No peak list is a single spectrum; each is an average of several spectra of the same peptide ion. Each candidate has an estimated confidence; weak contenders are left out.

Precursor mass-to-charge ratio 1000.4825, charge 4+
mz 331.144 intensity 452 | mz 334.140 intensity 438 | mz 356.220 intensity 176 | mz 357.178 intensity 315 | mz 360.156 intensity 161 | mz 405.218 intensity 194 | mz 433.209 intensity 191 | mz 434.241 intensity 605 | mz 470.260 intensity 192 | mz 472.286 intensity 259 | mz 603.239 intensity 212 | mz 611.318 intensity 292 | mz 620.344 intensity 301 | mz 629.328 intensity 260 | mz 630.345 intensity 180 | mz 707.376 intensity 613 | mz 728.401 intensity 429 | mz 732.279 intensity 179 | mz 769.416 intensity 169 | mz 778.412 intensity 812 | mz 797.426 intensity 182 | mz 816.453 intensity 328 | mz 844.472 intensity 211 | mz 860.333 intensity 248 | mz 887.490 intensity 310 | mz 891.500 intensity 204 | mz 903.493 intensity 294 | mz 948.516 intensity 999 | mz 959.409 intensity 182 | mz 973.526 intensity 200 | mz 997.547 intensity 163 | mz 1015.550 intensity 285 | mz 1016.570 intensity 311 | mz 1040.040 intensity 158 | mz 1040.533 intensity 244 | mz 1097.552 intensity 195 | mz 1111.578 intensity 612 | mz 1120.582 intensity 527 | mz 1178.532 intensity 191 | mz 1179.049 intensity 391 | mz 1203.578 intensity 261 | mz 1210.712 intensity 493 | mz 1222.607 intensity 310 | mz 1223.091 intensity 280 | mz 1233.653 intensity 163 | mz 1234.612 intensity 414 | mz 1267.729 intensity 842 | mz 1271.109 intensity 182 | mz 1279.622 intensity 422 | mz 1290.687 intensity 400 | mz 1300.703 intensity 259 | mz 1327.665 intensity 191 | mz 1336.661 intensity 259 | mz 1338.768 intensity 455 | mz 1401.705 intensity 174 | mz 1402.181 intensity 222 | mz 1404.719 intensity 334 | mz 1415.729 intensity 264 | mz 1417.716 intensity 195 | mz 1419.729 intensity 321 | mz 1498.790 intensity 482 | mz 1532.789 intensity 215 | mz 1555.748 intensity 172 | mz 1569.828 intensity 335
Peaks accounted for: y3+ (434.241) | y5+ (620.344) | y6+ (707.376) | y7+ (778.412) | y8+ (891.500) | y9+ (948.516) | y10+ (1111.578) | y14+ (1555.748) | b4+ (433.209) | b6+ (629.328) | b7+ (728.401) | b10+ (1015.550) | y11-NH3+ (1222.607) | b6-H2O+ (611.318) | b8-H2O+ (797.426) | b10-H2O+ (997.547) | a4+ (405.218) | internal EQV (357.178) | internal PFD (360.156) | internal PFDNE (603.239) | internal PFDNEE (732.279) | b10+ iso1 (1016.570)
Hits:
1. EVFGPVVSVTPFDNEEQVVNWANDSQYGLASSVWTK - 0.90
Chemical formula: C181H264N44O59; Share of listed intensity explained: 38%; Bonds covered: 12 of 35; Taxon: Escherichia coli

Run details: The sample was taken from Escherichia coli. Acquired with HCD fragmentation.